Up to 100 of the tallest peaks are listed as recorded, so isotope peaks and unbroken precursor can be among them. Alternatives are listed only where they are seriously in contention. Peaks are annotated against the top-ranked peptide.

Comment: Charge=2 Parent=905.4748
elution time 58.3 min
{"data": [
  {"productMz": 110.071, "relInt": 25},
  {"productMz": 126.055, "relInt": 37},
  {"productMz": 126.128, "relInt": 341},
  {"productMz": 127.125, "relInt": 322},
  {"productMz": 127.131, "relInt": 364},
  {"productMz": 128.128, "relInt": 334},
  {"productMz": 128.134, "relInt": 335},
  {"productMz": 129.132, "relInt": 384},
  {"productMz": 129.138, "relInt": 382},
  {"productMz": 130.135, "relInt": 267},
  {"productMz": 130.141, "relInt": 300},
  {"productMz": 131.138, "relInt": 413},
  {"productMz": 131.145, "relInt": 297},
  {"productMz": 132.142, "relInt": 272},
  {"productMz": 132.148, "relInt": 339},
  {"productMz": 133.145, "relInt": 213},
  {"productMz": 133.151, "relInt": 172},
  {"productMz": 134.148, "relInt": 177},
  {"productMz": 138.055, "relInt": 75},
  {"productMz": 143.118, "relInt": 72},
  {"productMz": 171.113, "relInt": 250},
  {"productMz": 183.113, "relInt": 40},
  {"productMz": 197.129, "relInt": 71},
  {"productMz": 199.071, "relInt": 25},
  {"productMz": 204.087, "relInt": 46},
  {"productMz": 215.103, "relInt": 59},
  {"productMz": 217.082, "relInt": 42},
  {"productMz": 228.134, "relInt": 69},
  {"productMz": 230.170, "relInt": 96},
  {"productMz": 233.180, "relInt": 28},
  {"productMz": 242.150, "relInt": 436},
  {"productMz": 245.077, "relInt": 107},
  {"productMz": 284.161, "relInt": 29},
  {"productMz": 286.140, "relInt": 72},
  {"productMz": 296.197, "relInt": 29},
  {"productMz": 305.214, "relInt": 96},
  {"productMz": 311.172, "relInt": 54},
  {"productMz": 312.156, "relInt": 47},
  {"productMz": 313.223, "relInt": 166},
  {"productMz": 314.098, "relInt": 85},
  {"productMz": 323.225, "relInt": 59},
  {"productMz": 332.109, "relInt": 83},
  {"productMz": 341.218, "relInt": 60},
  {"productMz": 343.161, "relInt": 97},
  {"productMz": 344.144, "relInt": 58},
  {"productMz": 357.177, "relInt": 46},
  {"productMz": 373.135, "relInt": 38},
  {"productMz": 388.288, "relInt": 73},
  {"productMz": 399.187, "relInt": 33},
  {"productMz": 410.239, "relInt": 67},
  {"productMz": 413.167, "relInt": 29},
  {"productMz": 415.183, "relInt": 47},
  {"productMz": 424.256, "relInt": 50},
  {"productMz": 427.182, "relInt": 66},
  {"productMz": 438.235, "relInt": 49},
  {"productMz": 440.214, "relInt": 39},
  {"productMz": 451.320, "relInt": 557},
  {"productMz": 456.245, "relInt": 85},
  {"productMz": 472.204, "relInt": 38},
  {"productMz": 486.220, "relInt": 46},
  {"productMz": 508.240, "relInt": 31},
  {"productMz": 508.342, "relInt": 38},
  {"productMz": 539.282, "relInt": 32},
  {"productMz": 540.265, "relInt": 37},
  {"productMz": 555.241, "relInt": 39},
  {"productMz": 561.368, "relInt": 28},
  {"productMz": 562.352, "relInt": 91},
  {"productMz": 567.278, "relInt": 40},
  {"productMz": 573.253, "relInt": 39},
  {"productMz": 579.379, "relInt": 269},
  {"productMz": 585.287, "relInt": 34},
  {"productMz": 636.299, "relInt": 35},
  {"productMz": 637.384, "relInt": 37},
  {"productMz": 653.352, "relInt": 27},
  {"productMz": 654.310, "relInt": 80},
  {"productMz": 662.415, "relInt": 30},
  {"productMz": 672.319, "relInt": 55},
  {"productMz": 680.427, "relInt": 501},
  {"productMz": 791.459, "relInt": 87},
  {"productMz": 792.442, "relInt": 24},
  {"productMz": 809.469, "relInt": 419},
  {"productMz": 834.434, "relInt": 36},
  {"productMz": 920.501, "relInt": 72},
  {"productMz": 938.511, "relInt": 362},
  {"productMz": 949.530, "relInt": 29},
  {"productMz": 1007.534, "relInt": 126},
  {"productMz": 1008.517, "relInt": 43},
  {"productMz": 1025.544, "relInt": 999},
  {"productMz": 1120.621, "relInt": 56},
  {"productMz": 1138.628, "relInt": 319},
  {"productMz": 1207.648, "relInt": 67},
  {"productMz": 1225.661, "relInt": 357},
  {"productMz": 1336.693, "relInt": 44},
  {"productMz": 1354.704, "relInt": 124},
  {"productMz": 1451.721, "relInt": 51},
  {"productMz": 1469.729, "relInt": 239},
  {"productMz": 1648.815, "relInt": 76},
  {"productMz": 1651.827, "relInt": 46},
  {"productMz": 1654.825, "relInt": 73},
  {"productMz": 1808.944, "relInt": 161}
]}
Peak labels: 451.320 [y1], 579.379 [y2], 680.427 [y3], 809.469 [y4], 938.511 [y5], 1025.544 [y6], 1138.628 [y7], 1225.661 [y8], 1354.704 [y9], 1469.729 [y10], 171.113 [b2], 242.150 [b3], 341.218 [b4], 456.245 [b5], 585.287 [b6], 672.319 [b7], 561.368 [y2-H2O], 562.352 [y2-NH3], 662.415 [y3-H2O], 791.459 [y4-H2O], 792.442 [y4-NH3], 920.501 [y5-H2O], 1007.534 [y6-H2O], 1008.517 [y6-NH3], 1120.621 [y7-H2O], 1207.648 [y8-H2O], 1336.693 [y9-H2O], 1451.721 [y10-H2O], 438.235 [b5-H2O], 567.278 [b6-H2O], 654.310 [b7-H2O], 143.118 [a2], 313.223 [a4], 199.071 [int ES-H2O], 215.103 [int VD], 217.082 [int ES], 228.134 [int GAV], 245.077 [int DE], 286.140 [int AVD], 314.098 [int DES-H2O], 332.109 [int DES], 343.161 [int GAVD], 344.144 [int VDE], 415.183 [int AVDE], 305.214 [intact tag], 126.128 [reporter ion], 127.125 [reporter ion], 127.131 [reporter ion], 128.128 [reporter ion], 128.134 [reporter ion], 129.132 [reporter ion], 129.138 [reporter ion], 130.135 [reporter ion], 130.141 [reporter ion], 131.138 [reporter ion], 131.145 [reporter ion], 132.142 [reporter ion], 132.148 [reporter ion], 133.145 [reporter ion], 133.151 [reporter ion], 134.148 [reporter ion]
Rank 1: LGAVDESLSEETQK(+304.21) (high)
PTMs: a TMTpro tag on K14
Elemental formula: C70[13C]7H129N17[15N]2O30
Calculated mass: 1808.9328 Da
Bonds covered: 12 of 13
Source protein: ERO1-like protein alpha (Ero1a, Q8R4A1)
Organism: Rattus norvegicus
Precursor neutral mass: 1808.935 Da

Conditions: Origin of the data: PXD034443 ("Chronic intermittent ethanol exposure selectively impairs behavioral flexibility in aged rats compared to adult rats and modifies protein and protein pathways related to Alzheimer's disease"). Taxonomy: Rattus norvegicus. Sample conditions: material: hippocampus; time: young adult (8 weeks old at start); tmt mix: ethanol gavage and water gavage rats; fraction: 3. Protease for the digest: trypsin. The mass spectrometer was Q Exactive HF.